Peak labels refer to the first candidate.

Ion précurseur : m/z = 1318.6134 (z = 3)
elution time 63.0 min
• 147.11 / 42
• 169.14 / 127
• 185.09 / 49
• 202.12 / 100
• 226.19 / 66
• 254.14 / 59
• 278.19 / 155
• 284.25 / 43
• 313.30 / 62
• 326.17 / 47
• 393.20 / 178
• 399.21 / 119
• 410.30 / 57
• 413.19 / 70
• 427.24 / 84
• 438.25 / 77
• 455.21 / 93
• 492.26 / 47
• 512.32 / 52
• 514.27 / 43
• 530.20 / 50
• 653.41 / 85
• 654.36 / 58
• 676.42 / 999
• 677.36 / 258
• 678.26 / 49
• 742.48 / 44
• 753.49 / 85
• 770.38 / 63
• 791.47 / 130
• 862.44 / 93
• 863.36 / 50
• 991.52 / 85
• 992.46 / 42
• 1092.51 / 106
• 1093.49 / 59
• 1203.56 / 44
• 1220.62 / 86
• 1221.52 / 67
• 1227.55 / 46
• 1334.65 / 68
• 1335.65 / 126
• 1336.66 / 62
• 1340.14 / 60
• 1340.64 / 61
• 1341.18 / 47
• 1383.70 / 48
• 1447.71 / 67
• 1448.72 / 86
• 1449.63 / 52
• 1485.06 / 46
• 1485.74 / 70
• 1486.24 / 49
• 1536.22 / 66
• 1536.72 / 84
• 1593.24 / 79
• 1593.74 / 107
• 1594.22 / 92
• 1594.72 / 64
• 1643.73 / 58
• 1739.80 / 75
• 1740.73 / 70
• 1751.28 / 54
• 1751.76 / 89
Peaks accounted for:
147.11 → y1 +K
278.19 → y2 +M
393.20 → y3 +D
492.26 → y4 +V
676.42 → y6 +PS
791.47 → y7 +D
862.44 → y8 +A
991.52 → y9 +E
1092.51 → y10 +T
1220.62 → y11 +Q
1335.65 → y12 +N[Deamidated]
1448.72 → y13 +L
1739.80 → y16 +GSF
202.12 → b2 +NS
455.21 → b5 +GPV
770.38 → b8 +SEV
1203.56 → y11-NH3
1447.71 → y26-H2O++
185.09 → b2-NH3
438.25 → b5-NH3
653.41 → b7-H2O
753.49 → b8-NH3
427.24 → a5
514.27 → a6
677.36 → y6 isotope
863.36 → y8 isotope
992.46 → y9 isotope
1093.49 → y10 isotope
1221.52 → y11 isotope
1336.66 → y12 isotope
1449.63 → y13 isotope
1740.73 → y16 isotope
Potential peptides: {"NSGPVSEVNTGFSPEVKEELNGSFLN[Deamidated]QTEADPSVDMK": "40%", "NSGPVSEVNTGFSPEVKEELN[Deamidated]GSFLNQTEADPSVDMK": "35%", "NSGPVSEVNTGFSPEVKEELNGSFLNQ[Deamidated]TEADPSVDMK": "5%"}
Too few site-determining ions to place the modification firmly.
Observed mass: 3952.818 Da

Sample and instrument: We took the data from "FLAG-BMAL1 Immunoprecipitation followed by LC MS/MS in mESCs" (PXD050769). Sample origin: Mus musculus. The sample: strain: embryonic stem cells; material: nuclear extract; genotype: FLAG-BMAL1 expressing; treatment: anti-FLAG immunoprecipitation; extract: anti-FLAG pull-down, on-bead tryptic digest. Cleavage enzyme: trypsin. Spectra were acquired by HCD fragmentation; the instrument was LTQ Orbitrap. Fragments were measured at unit resolution, so match them within 0.5 m/z.